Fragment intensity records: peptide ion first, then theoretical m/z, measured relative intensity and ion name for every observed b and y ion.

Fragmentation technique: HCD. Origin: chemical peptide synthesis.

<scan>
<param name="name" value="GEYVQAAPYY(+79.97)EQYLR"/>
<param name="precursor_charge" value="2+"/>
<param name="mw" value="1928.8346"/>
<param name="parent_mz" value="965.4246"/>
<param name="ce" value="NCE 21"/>
<mz>175.12 350.13 449.20 451.27 577.26 606.26 641.78 648.30 708.37 719.34 741.33 790.86 872.39 1114.46 1211.51 1282.55 1353.59 1481.65</mz>
<rel_int>20 160 120 20 80 30 20 230 30 470 110 50 30 20 999 340 190 20</rel_int>
<annotation>"y1" "b3" "b4" "y3" "b5" "y8 2+" "y9 2+" "b6" "y5" "b7" "y11 2+" "y12 2+" "y13 2+" "y7" "y8" "y9" "y10" "y11"</annotation>
</scan>

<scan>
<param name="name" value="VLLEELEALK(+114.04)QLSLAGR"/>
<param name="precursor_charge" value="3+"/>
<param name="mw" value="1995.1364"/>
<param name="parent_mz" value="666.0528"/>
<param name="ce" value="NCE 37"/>
<mz>175.12 213.16 232.14 303.18 326.24 416.26 455.29 493.79 503.29 550.33 584.33 585.85 616.38 650.37 697.41 706.91 744.44 771.44 826.46 835.96 892.50 897.49 986.57 1099.66 1170.70 1299.74 1412.82 1541.86 1670.91</mz>
<rel_int>100 789 220 340 90 280 40 130 999 60 60 50 719 40 30 30 989 30 20 60 20 30 699 420 519 290 80 30 20</rel_int>
<annotation>"y1" "b2" "y2" "y3" "b3" "y4" "b4" "y8 2+" "y5" "y9 2+" "b5" "y10 2+" "y6" "y11 2+" "b6" "y12 2+" "y7" "y13 2+" "b7" "y14 2+" "y15 2+" "b8" "y8" "y9" "y10" "y11" "y12" "y13" "y14"</annotation>
</scan>

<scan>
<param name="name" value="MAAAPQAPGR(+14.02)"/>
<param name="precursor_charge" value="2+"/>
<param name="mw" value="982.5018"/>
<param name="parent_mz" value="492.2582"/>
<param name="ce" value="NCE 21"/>
<mz>203.08 274.12 320.18 343.21 345.16 355.70 391.22 414.25 426.74 542.30 639.36 641.31 710.39 781.43 852.47</mz>
<rel_int>110 310 460 50 380 90 60 40 20 30 999 30 100 140 30</rel_int>
<annotation>"b2" "b3" "y6 2+" "y3" "b4" "y7 2+" "y8 2+" "y4" "y9 2+" "y5" "y6" "b7" "y7" "y8" "y9"</annotation>
</scan>

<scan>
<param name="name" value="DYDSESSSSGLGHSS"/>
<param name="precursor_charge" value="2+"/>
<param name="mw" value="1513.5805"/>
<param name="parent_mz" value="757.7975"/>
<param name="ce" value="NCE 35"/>
<mz>106.05 193.08 279.10 330.14 387.16 394.12 481.16 500.25 557.27 644.30 731.33 818.36 905.40 1034.44 1121.47 1236.50</mz>
<rel_int>69 69 999 482 586 551 172 172 379 379 276 413 655 138 241 172</rel_int>
<annotation>"y1" "y2" "b2" "y3" "y4" "b3" "b4" "y5" "y6" "y7" "y8" "y9" "y10" "y11" "y12" "y13"</annotation>
</scan>

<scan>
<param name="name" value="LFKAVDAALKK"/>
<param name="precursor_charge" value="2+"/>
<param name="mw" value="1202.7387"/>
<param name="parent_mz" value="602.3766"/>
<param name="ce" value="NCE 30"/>
<mz>147.11 261.16 275.21 388.29 389.25 459.33 460.29 472.30 530.37 545.83 559.36 645.39 674.39 744.46 815.50 929.55 943.59 1057.64 1090.66</mz>
<rel_int>170 150 150 50 70 30 230 999 180 410 70 210 80 340 779 110 410 30 30</rel_int>
<annotation>"y1" "b2" "y2" "y3" "b3" "y4" "b4" "y9 2+" "y5" "y10 2+" "b5" "y6" "b6" "y7" "y8" "b9" "y9" "b10" "y10"</annotation>
</scan>

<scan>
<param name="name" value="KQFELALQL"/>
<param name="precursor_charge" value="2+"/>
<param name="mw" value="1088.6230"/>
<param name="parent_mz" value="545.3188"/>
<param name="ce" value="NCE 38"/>
<mz>132.10 257.16 260.16 267.14 404.23 533.27 646.36 717.39 830.48</mz>
<rel_int>470 70 170 30 90 230 529 999 260</rel_int>
<annotation>"y1" "b2" "y2" "b4 2+" "b3" "b4" "b5" "b6" "b7"</annotation>
</scan>

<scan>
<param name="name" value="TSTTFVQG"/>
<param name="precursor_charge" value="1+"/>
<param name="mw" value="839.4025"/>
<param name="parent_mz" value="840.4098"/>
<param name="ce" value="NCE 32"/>
<mz>189.09 204.10 290.13 303.17 391.18 538.25 637.32</mz>
<rel_int>469 999 163 571 408 571 367</rel_int>
<annotation>"b2" "y2" "b3" "y3" "b4" "b5" "b6"</annotation>
</scan>

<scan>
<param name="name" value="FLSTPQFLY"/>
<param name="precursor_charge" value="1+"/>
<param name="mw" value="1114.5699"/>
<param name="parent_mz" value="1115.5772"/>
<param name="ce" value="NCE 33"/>
<mz>182.08 261.16 295.17 348.19 442.23 449.24 570.29 667.34 674.35 768.39 821.42</mz>
<rel_int>44 555 22 89 89 44 44 999 89 111 67</rel_int>
<annotation>"y1" "b2" "y2" "b3" "y3" "b4" "y4" "y5" "b6" "y6" "b7"</annotation>
</scan>

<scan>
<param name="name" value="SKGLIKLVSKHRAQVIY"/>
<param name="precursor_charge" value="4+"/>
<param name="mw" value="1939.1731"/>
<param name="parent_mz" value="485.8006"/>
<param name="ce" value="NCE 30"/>
<mz>137.08 182.08 216.13 273.16 295.17 370.76 386.24 420.29 481.29 499.32 516.32 527.85 549.35 575.69 587.04 600.85 627.42 657.39 721.44 773.98 823.51 839.57</mz>
<rel_int>30 829 160 10 70 20 40 10 10 60 440 30 999 30 290 20 20 30 10 140 230 20</rel_int>
<annotation>"b3 2+" "y1" "b2" "b3" "y2" "b7 2+" "b4" "b8 2+" "y12 3+" "b5" "b14 3+" "b10 2+" "b15 3+" "y15 3+" "b16 3+" "y10 2+" "b6" "y11 2+" "y12 2+" "b14 2+" "b15 2+" "b8"</annotation>
</scan>

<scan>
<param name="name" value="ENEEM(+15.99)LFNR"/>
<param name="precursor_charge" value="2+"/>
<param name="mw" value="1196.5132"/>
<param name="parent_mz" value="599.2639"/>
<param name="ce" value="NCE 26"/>
<mz>175.12 244.09 289.16 348.68 373.14 413.20 436.23 477.72 502.18 534.74 549.31 649.21 696.35 762.30 825.39 954.43</mz>
<rel_int>180 210 629 30 90 30 999 40 30 80 679 20 579 20 509 370</rel_int>
<annotation>"y1" "b2" "y2" "y5 2+" "b3" "y6 2+" "y3" "y7 2+" "b4" "y8 2+" "y4" "b5" "y5" "b6" "y6" "y7"</annotation>
</scan>